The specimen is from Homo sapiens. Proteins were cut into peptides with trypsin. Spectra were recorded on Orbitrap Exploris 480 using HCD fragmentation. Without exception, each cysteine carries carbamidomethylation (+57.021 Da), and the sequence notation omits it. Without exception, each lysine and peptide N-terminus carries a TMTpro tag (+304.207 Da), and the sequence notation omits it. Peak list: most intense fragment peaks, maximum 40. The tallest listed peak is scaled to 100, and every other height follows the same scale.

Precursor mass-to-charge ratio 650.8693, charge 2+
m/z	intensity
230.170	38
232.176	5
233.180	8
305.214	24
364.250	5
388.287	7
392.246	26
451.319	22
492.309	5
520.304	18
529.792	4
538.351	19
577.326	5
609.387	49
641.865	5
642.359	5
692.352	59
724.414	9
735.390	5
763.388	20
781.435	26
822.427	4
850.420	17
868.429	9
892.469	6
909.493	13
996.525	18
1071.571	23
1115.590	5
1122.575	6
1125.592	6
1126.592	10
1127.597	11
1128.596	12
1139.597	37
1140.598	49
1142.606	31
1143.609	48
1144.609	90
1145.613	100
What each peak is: 451.319 = y1 +K | 538.351 = y2 +S | 609.387 = y3 +A | 724.414 = y4 +D | 781.435 = y5 +G | 909.493 = y6 +Q | 392.246 = b1 +S | 520.304 = b2 +Q | 577.326 = b3 +G | 692.352 = b4 +D | 763.388 = b5 +A | 850.420 = b6 +S | 892.469 = y6-NH3 | 364.250 = a1 | 492.309 = a2 | 735.390 = a5 | 822.427 = a6 | 641.865 = parent-H2O 2+ | 642.359 = parent-NH3 2+ | 305.214 = whole tag
Candidate: SQGDASK
Confidence: 0.99
Alternatives: n/a
Molecular formula: C42[13C]14H95N11[15N]4O19; Calculated mass: 1299.7280 Da; Intensity explained: 40%; From protein: Filamin-A (FLNA, P21333); Precursor neutral mass: 1299.724 Da